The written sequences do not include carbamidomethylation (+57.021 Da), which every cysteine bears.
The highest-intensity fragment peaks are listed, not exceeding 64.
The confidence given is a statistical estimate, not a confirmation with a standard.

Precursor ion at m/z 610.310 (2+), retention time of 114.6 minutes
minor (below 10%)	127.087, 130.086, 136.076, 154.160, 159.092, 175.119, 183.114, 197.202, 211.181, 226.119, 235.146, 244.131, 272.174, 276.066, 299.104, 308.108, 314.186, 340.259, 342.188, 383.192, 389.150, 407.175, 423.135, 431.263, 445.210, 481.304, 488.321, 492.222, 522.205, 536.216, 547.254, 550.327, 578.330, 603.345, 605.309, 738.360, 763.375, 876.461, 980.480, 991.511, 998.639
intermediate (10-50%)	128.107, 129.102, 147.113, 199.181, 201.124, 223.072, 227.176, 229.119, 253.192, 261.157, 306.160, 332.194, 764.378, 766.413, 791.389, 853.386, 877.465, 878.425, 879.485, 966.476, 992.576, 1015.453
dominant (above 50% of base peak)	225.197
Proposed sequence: DLLSWLADMR
Probability: 99%
Modified residues: none | Molecular formula: C54H86N14O16S | Calculated mass: 1218.6067 Da | Intensity explained: 18% | Order not fixed by the main ion series: D1-L2, A7-D8
Interpreted peaks:
* 175.12 = y1
* 306.16 = y2
* 492.22 = y4
* 605.31 = y5
* 791.39 = y6
* 878.43 = y7
* 991.51 = y8
* 229.12 = b2
* 201.12 = a2
* 159.09 = Imm-W

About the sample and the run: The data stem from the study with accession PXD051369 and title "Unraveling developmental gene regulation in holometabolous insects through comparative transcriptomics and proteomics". Species sampled: Bombyx mori. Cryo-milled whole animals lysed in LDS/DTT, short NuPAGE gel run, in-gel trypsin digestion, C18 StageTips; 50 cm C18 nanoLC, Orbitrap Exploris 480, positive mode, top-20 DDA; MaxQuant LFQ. Recorded for this sample: material: whole animal; time: pupa, day 3 post-pupation; stage: pupa. Enzymatic digestion was performed using trypsin. Run on Orbitrap Exploris 480, fragmented with HCD.